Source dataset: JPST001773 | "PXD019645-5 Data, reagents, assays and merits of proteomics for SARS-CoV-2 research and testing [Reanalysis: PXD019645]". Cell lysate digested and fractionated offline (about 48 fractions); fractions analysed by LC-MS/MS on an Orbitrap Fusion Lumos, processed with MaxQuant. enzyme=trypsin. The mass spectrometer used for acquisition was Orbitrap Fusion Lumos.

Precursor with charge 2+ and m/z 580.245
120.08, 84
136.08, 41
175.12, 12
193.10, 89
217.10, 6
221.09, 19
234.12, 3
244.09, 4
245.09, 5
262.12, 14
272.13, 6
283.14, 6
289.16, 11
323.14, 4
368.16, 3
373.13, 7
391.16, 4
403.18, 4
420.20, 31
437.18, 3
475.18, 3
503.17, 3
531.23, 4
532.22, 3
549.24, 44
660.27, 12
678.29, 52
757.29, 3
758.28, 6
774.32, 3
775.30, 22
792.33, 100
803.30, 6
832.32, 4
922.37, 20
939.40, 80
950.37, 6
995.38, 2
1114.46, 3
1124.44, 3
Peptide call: GYFNEEMNR, probability 99%
Theoretical neutral mass: 1158.4764 Da; Bond coverage: 7 of 8; Stretches of unproven order: G1-Y2
Assigned peaks: 792.33 y6 | 193.10 a2 | 120.08 imm(F) | 939.40 y7 | 678.29 y5 | 549.24 y4 | 136.08 imm(Y) | 420.20 y3 | 775.30 y6-NH3 | 922.37 y7-NH3 | 221.09 b2 | 262.12 int(FN) | 660.27 y5-H2O | 175.12 y1 | 289.16 y2 | 373.13 int(NEE) | 272.13 y2-NH3 | 403.18 y3-NH3 | 244.09 int(NE) | 531.23 y4-H2O | 391.16 int(FNE) | 774.32 y6-H2O | 368.16 b3 | 532.22 y4-NH3 | 234.12 int(FN-CO)